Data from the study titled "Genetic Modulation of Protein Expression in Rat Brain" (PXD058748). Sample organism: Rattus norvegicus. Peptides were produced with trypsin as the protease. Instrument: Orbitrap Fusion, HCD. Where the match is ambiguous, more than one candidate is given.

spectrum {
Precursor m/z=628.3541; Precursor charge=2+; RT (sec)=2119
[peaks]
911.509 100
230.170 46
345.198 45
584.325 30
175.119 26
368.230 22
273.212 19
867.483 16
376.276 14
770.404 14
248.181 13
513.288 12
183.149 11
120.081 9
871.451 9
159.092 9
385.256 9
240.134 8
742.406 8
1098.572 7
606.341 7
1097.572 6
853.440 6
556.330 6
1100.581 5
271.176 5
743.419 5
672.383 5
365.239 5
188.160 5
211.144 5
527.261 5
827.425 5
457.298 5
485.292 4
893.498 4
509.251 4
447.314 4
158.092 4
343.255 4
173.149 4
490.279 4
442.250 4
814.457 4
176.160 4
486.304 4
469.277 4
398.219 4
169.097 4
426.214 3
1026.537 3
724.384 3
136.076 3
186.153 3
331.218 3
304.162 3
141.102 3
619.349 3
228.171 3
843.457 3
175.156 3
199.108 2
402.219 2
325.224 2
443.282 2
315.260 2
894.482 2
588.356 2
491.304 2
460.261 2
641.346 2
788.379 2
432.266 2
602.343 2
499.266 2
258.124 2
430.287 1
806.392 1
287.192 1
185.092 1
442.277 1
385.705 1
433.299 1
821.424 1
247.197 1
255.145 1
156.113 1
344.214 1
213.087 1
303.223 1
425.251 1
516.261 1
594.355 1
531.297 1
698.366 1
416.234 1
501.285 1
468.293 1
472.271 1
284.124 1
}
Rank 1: (tmt)-DPAAWTPLR
Confidence: confident
Mods: a TMT 6/10/11-plex tag on the N-terminus
Theoretical neutral mass: 1254.6924 Da
Precursor mass error: +1.0 ppm
Matched intensity: 66%
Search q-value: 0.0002
From protein: Hyaluronan and proteoglycan link protein 4 (Hapln4, A0ABK0LGA2)
Taxon: Rattus norvegicus
Measured neutral mass: 1254.694 Da
Order not shown by the fragments: P7-L8
Fragment ions:
- 175.119: y1+
- 385.256: y3+
- 486.304: y4+
- 672.383: y5+
- 743.419: y6+
- 814.457: y7+
- 911.509: y8+
- 345.198: b1+
- 442.250: b2+
- 513.288: b3+
- 584.325: b4+
- 770.404: b5+
- 871.451: b6+
- 158.092: y1-NH3+
- 271.176: y2-NH3+
- 368.230: y3-NH3+
- 468.293: y4-H2O+
- 469.277: y4-NH3+
- 893.498: y8-H2O+
- 894.482: y8-NH3+
- 853.440: b6-H2O+
- 485.292: a3+
- 556.330: a4+
- 742.406: a5+
- 843.457: a6+
- 619.349: precursor-H2O++
- 141.102: int. PA-CO
- 169.097: int. PA
- 183.149: int. PL-CO
- 199.108: int. TP
- 211.144: int. PL
- 240.134: int. PAA
- 258.124: int. AW
- 426.214: int. PAAW
- 527.261: int. PAAWT
- 159.092: Imm-W
- 230.170: cleaved tag